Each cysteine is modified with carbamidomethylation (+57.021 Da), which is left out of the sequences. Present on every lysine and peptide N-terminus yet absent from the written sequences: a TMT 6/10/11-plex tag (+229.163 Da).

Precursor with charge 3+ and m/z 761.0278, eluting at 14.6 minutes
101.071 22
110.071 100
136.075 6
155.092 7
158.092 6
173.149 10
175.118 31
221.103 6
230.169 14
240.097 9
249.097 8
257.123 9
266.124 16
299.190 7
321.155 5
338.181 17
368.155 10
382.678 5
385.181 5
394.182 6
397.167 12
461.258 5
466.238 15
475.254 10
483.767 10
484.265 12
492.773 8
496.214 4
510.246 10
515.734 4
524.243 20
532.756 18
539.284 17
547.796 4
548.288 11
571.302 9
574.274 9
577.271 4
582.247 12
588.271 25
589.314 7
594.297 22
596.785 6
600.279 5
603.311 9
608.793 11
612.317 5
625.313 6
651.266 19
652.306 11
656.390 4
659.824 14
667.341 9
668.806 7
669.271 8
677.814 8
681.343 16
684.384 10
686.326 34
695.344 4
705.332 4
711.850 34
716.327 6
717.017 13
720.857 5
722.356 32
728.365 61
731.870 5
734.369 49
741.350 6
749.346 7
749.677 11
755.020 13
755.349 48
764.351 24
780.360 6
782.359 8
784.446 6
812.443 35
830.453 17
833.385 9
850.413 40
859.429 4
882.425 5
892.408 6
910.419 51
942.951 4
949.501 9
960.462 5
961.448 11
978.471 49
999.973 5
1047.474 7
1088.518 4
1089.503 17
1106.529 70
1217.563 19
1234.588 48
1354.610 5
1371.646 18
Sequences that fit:
  S[+79.9663]GQSLQHQQQQQQQYR, probability 99%
Modified residues: phosphorylation on S1 | Chemical formula: C88[13C]4H147N31[15N]O34P | Calculated mass: 2280.0600 Da | Explained intensity: 74% | Protein match: Eukaryotic translation initiation factor 4 gamma 1-like isoform X1 (eif4g1b, A0AC58HE06) | Location: 760-775 | Observed mass: 2280.062 Da
Fragment assignments:
m/z 175.118: y1
m/z 338.181: y2
m/z 466.238: y3
m/z 594.297: y4
m/z 722.356: y5
m/z 850.413: y6
m/z 978.471: y7
m/z 1106.529: y8
m/z 1234.588: y9
m/z 1371.646: y10
m/z 686.326: y10(2+)
m/z 942.951: y15(2+)
m/z 397.167: b1
m/z 582.247: b3
m/z 669.271: b4
m/z 782.359: b5
m/z 910.419: b6
m/z 1047.474: b7
m/z 524.243: b7(2+)
m/z 588.271: b8(2+)
m/z 652.306: b9(2+)
m/z 716.327: b10(2+)
m/z 780.360: b11(2+)
m/z 158.092: y1-17
m/z 321.155: y2-17
m/z 577.271: y4-17
m/z 705.332: y5-17
m/z 833.385: y6-17
m/z 961.448: y7-17
m/z 1089.503: y8-17
m/z 1217.563: y9-17
m/z 1354.610: y10-17
m/z 677.814: y10-17(2+)
m/z 484.265: b3-98
m/z 571.302: b4-98
m/z 651.266: b4-18
m/z 684.384: b5-98
m/z 764.351: b5-18
m/z 812.443: b6-98
m/z 892.408: b6-18
m/z 949.501: b7-98
m/z 475.254: b7-98(2+)
m/z 515.734: b7-17(2+)
m/z 539.284: b8-98(2+)
m/z 603.311: b9-98(2+)
m/z 667.341: b10-98(2+)
m/z 859.429: b13-98(2+)
m/z 882.425: a6
m/z 728.365: precursor-98(3+)
m/z 755.020: precursor-18(3+)
m/z 755.349: precursor-17(3+)
m/z 257.123: internal QQ
m/z 266.124: internal QH
m/z 385.181: internal QQQ
m/z 394.182: internal QHQ
m/z 101.071: Imm-Q
m/z 110.071: Imm-H
m/z 136.075: Imm-Y
m/z 230.169: intact tag

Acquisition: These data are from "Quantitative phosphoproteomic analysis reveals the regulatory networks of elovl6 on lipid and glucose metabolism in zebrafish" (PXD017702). Sample from Danio rerio. Experimental condition: material: liver; extract: IMAC phosphopeptide enrichment; tmt mix: wild type and elovl6 knockout livers. Protease: trypsin. MS instrument: Q Exactive Plus | fragmentation: HCD.